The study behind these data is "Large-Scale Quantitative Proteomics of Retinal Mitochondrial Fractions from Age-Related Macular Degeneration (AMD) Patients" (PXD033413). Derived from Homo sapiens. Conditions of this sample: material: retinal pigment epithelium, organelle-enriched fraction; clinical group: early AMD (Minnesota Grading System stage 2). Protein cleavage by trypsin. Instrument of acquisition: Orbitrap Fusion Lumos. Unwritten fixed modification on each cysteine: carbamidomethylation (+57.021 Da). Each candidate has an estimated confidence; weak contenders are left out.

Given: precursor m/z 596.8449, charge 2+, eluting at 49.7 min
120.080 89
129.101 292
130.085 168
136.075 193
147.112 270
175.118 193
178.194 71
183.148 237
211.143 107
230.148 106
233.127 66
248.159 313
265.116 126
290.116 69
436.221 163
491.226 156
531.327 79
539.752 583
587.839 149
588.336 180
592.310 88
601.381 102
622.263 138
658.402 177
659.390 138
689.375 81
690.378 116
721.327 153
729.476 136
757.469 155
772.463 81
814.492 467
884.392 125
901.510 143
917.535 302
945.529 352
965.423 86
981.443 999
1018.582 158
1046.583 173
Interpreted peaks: [(147.112, "y1+"), (248.159, "y2+"), (436.221, "y4+"), (592.310, "y6+"), (601.381, "b5+"), (658.402, "b6+"), (757.469, "b7+"), (814.492, "b8+"), (945.529, "b9+"), (1046.583, "b10+"), (129.101, "y1-H2O+"), (130.085, "y1-NH3+"), (230.148, "y2-H2O+"), (729.476, "a7+"), (917.535, "a9+"), (1018.582, "a10+"), (587.839, "parent-H2O++"), (588.336, "parent-NH3++"), (290.116, "int GMT"), (120.080, "imm F")]
Sequences that fit:
#1 RVFVVGVGMTK	0.99
Mods: none | Mass error: -3.8 ppm | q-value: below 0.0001 | Source protein: Sterol carrier protein 2 (SCP2, P22307) | Location: 13-23 | Measured neutral mass: 1191.675 Da